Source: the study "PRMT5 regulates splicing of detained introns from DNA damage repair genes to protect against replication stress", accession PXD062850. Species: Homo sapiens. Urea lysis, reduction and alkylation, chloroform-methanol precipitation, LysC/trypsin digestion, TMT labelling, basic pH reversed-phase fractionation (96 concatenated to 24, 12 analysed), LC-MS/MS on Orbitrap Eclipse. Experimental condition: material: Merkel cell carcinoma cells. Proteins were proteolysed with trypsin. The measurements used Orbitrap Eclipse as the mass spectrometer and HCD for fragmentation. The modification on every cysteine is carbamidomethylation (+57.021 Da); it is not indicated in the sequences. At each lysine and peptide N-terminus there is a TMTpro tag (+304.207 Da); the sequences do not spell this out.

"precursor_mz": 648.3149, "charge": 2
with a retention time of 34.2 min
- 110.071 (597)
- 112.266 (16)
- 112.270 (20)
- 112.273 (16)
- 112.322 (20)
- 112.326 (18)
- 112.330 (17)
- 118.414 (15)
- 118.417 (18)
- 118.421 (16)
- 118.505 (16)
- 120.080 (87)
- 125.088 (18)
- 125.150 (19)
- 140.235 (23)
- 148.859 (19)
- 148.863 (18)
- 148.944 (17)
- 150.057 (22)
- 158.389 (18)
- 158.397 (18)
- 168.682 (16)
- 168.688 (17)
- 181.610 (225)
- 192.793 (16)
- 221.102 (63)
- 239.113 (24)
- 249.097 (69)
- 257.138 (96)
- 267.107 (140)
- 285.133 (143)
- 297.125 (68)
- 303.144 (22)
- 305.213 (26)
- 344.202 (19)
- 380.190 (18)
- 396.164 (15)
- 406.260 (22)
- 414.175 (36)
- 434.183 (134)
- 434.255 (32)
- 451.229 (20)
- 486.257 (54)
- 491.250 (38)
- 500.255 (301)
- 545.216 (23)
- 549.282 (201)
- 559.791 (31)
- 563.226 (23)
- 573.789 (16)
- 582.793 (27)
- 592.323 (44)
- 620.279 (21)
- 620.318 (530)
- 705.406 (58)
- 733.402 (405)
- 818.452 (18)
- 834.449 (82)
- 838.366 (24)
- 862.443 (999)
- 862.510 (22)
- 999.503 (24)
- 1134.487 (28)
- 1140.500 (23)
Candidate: EDAIEHFM
Estimated probability: 99%
Molecular formula: C51[13C]7H87N11[15N]2O18S
Calculated monoisotopic mass: 1294.6188 Da
Matched intensity: 82%
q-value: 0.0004
Peptide ends: one end was not made by the enzyme
Assigned peaks:
- 110.071 (597) <immonium H>
- 112.266 (16) <?>
- 112.270 (20) <?>
- 112.273 (16) <?>
- 112.322 (20) <?>
- 112.326 (18) <?>
- 112.330 (17) <?>
- 118.414 (15) <?>
- 118.417 (18) <?>
- 118.421 (16) <?>
- 118.505 (16) <?>
- 120.080 (87) <immonium F>
- 125.088 (18) <?>
- 125.150 (19) <?>
- 140.235 (23) <?>
- 148.859 (19) <?>
- 148.863 (18) <?>
- 148.944 (17) <?>
- 150.057 (22) <y1>
- 158.389 (18) <?>
- 158.397 (18) <?>
- 168.682 (16) <?>
- 168.688 (17) <?>
- 181.610 (225) <?>
- 192.793 (16) <?>
- 221.102 (63) <?>
- 239.113 (24) <int EH-CO>
- 249.097 (69) <int EH-H2O>
- 257.138 (96) <int HF-CO>
- 267.107 (140) <int EH>
- 285.133 (143) <int HF>
- 297.125 (68) <y2>
- 303.144 (22) <?>
- 305.213 (26) <cleaved tag>
- 344.202 (19) <?>
- 380.190 (18) <int IEH>
- 396.164 (15) <int EHF-H2O>
- 406.260 (22) <a1>
- 414.175 (36) <int EHF>
- 434.183 (134) <y3>
- 434.255 (32) <b1>
- 451.229 (20) <int AIEH>
- 486.257 (54) <?>
- 491.250 (38) <b6-H2O^2+>
- 500.255 (301) <b6^2+>
- 545.216 (23) <y4-H2O>
- 549.282 (201) <b2>
- 559.791 (31) <?>
- 563.226 (23) <y4>
- 573.789 (16) <b7^2+>
- 582.793 (27) <?>
- 592.323 (44) <a3>
- 620.279 (21) <?>
- 620.318 (530) <b3>
- 705.406 (58) <a4>
- 733.402 (405) <b4>
- 818.452 (18) <?>
- 834.449 (82) <a5>
- 838.366 (24) <?>
- 862.443 (999) <b5>
- 862.510 (22) <?>
- 999.503 (24) <b6>
- 1134.487 (28) <?>
- 1140.500 (23) <?>